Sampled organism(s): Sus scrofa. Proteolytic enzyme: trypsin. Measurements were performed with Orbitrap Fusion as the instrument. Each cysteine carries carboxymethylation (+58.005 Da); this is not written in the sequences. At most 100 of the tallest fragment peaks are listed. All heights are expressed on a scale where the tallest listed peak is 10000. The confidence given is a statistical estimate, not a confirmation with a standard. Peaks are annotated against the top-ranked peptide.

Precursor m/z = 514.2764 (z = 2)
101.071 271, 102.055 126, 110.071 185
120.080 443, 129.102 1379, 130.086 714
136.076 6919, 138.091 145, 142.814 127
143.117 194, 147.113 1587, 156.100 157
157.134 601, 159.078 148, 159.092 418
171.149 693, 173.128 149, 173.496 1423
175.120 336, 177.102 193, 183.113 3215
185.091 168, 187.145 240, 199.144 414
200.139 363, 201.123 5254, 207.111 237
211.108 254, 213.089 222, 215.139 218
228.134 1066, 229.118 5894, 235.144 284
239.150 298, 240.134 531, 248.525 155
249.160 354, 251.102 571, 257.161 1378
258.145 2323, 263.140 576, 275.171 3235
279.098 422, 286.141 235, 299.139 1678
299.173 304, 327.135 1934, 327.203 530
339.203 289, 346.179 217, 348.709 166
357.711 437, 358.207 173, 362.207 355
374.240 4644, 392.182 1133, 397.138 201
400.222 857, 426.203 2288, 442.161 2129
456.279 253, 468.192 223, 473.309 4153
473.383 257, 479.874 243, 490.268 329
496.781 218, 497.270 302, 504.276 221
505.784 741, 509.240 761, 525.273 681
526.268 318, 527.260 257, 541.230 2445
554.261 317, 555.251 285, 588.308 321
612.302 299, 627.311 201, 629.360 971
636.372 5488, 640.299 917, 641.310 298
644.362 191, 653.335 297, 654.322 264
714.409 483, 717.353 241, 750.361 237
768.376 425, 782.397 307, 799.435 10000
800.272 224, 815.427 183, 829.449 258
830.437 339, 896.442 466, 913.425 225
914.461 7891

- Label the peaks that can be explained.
  147.113,y1
275.171,y2
374.240,y3
473.309,y4
636.372,y5
799.435,y6
400.222,y6 2+
914.461,y7
229.118,b2
392.182,b3
555.251,b4
129.102,y1-H2O
130.086,y1-NH3
257.161,y2-H2O
258.145,y2-NH3
456.279,y4-NH3
211.108,b2-H2O
201.123,a2
171.149,VV-CO internal
199.144,VV internal
200.139,VQ-CO internal
228.134,VQ internal
235.144,YV-CO internal
251.102,DY-CO internal
263.140,YV internal
279.098,DY internal
299.139,YY-CO internal
327.135,YY internal
327.203,VVQ internal
362.207,YVV internal
426.203,YYV internal
442.161,DYY internal
490.268,YVVQ internal
525.273,YYVV internal
541.230,DYYV internal
101.071,imm. Q
136.076,imm. Y

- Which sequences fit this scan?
  IDYYVVQK - 99%

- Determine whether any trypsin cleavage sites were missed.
  There are none.

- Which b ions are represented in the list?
  b2, b3 and b4.

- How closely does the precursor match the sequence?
  The calculated m/z comes out at 514.2766, for an error of -0.3 ppm.